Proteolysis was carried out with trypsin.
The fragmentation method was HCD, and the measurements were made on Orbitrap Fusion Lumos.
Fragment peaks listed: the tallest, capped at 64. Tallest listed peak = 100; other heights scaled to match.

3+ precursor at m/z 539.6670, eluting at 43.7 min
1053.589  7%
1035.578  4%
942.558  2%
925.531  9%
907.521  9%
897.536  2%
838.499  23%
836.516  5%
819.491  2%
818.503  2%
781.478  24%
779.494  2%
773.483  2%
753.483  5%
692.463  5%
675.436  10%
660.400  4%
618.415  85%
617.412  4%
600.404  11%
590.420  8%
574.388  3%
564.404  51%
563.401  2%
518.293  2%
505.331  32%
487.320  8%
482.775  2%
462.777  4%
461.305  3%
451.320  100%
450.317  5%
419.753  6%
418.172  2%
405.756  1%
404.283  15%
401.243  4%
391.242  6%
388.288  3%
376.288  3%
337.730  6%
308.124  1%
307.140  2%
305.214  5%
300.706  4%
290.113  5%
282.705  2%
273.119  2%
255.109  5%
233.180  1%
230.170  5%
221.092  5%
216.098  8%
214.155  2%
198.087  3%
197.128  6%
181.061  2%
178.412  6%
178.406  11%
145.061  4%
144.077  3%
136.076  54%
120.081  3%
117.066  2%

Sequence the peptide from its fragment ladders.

Precursor m/z 539.6670 at 3+ works out to 1615.979 Da neutral mass.

y series (read from the C-terminus; start 19.018, water plus a proton):
y1 451.320: +432.302 = K(+304.21)
y2 564.404: +113.084 = L/I
y3 692.463: +128.059 = Q
y4 779.494: +87.031 = S
y5 836.516: +57.022 = G
Whole peptide (MH+) minus the last y ion: 780.47 = unidentified residues

Start at 1.007 (a proton) and follow the b series from the N-terminus:
b1 404.283: +403.276 = V with the terminal +304.21
b2 505.331: +101.048 = T
b3 618.415: +113.084 = L/I
b4 781.478: +163.063 = Y
b5 838.499: +57.021 = G
b6 925.531: +87.032 = S
b7 1053.589: +128.058 = Q
Step from the final b ion to the whole peptide (MH+ - H2O): 545.39 = maybe K(+304.21) + L/I; order not shown

Calculated mass 1615.979 Da; matched peptide (+304.21)-VTLYGSQIK(+304.21). The masses do not tell L from I, so that choice is not read from the ladders.

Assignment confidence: confident, 99%
Peaks accounted for:
117.066	GS-CO internal
136.076	Y immonium
145.061	GS internal
198.087	SQ-H2O internal
216.098	SQ internal
221.092	YG internal
255.109	GSQ-H2O internal
273.119	GSQ internal
282.705	y2(2+)
290.113	YGS-H2O internal
305.214	tag ion
308.124	YGS internal
376.288	a1
404.283	b1
451.320	y1
487.320	b2-H2O
505.331	b2
564.404	y2
590.420	a3
600.404	b3-H2O
618.415	b3
675.436	y3-NH3
692.463	y3
753.483	a4
779.494	y4
781.478	b4
818.503	y5-H2O
819.491	y5-NH3
836.516	y5
838.499	b5
897.536	a6
907.521	b6-H2O
925.531	b6
1035.578	b7-H2O
1053.589	b7